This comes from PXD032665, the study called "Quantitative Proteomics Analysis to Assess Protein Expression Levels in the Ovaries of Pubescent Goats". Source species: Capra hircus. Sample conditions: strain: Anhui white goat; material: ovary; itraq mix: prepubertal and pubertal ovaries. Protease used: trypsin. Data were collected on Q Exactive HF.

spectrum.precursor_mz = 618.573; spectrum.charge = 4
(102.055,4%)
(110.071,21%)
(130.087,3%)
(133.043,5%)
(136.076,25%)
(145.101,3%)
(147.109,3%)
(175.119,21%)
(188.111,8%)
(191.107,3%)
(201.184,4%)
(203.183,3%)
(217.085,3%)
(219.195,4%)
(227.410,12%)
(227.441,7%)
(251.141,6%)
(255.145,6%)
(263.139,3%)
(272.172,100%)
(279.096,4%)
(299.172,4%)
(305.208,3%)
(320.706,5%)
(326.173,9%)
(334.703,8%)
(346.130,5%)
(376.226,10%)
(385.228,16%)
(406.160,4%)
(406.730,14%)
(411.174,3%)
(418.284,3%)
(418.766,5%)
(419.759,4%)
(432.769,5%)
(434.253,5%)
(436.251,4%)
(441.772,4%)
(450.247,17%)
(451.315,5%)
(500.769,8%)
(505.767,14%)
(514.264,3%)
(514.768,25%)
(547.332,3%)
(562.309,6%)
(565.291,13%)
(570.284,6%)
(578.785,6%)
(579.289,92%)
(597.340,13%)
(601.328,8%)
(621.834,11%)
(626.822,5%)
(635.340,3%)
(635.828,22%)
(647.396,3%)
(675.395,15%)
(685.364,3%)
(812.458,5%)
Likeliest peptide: (itraq8)-EGALHSEEIVYDLNPLDPR, firm
Formula: C102[13C]7H171N28[15N]O36 | Monoisotopic mass: 2470.2647 Da | Share of listed intensity explained: 68% | Protein match: Anaphylatoxin-like domain-containing protein (LOC102170693, A0A452FTH7) | Position in protein: 933-951 | Measured neutral mass: 2470.263 Da
Annotation:
m/z 175.119: y1
m/z 272.172: y2
m/z 597.340: y5
m/z 299.172: y5²⁺
m/z 434.253: b1
m/z 562.309: b3
m/z 675.395: b4
m/z 812.458: b5
m/z 406.730: b5²⁺
m/z 450.247: b6²⁺
m/z 514.768: b7²⁺
m/z 579.289: b8²⁺
m/z 635.828: b9²⁺
m/z 685.364: b10²⁺
m/z 255.145: y2-NH3
m/z 505.767: b7-H2O²⁺
m/z 570.284: b8-H2O²⁺
m/z 626.822: b9-H2O²⁺
m/z 263.139: int VY
m/z 279.096: int YD
m/z 326.173: int PLD
m/z 102.055: immonium E
m/z 110.071: immonium H
m/z 136.076: immonium Y